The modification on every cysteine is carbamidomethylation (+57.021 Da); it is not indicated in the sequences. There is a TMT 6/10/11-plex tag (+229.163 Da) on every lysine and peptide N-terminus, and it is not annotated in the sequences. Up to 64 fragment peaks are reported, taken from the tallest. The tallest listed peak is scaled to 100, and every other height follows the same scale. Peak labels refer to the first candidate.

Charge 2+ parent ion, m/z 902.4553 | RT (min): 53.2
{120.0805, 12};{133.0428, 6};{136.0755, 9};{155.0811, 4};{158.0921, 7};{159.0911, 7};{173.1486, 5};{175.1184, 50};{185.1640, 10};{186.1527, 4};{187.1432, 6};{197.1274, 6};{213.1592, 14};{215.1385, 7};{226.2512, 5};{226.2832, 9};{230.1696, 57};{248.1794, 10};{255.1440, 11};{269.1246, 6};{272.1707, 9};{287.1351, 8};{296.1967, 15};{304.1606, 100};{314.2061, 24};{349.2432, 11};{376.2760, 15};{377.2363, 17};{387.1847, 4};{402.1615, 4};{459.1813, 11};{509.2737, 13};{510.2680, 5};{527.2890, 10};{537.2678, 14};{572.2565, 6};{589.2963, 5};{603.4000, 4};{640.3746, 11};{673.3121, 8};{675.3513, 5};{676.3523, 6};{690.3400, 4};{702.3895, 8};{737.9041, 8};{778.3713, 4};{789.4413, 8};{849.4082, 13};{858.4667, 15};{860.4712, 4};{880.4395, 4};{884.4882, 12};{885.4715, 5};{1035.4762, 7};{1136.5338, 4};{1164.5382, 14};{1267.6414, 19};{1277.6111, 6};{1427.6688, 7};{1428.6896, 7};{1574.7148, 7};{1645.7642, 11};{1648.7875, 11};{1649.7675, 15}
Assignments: cleaved tag 230.17, y1 175.12, y12 1267.64, b1 377.24, b8 1164.54, b2 537.27, a2 509.27, b6 849.41, immonium F 120.08, a1 349.24, y2-17 255.14, y6 640.37, y5 527.29, y2 272.17, y13 1427.67, immonium W 159.09, y1-17 158.09, b7 1035.48, b9 1277.61, immonium C(cam) 133.04, y5-17 510.27, b5 778.37, a8 1136.53
Putative peptide: FCPSGAWELPGTPR
Chance of being right: 99%
Next best: nothing close
Modified residues: only the fixed ones; Monoisotopic mass: 1802.8977 Da; Precursor mass error: -0.9 ppm; Cleavages seen: 9 of 13; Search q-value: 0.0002; Organism: Homo sapiens; Order not fixed by the main ion series: P3-G5, P10-T12

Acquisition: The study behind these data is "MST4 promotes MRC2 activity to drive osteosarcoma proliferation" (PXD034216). Organism(s): Homo sapiens. The study examines how the kinase MST4 drives osteosarcoma cell proliferation. SaOS-2 osteosarcoma cells overexpressing MST4 were compared with empty-vector control cells (three dish replicates each) by TMT-labelled quantitative proteomics, with follow-up PRM validation and siRNA knockdown of candidate proteins. Sample details: strain: SaOS-2; material: osteosarcoma cells; tmt mix: MST4 overexpression and empty vector control, three replicates each. Digestion of the proteins employed trypsin. Setup: Orbitrap Fusion, HCD.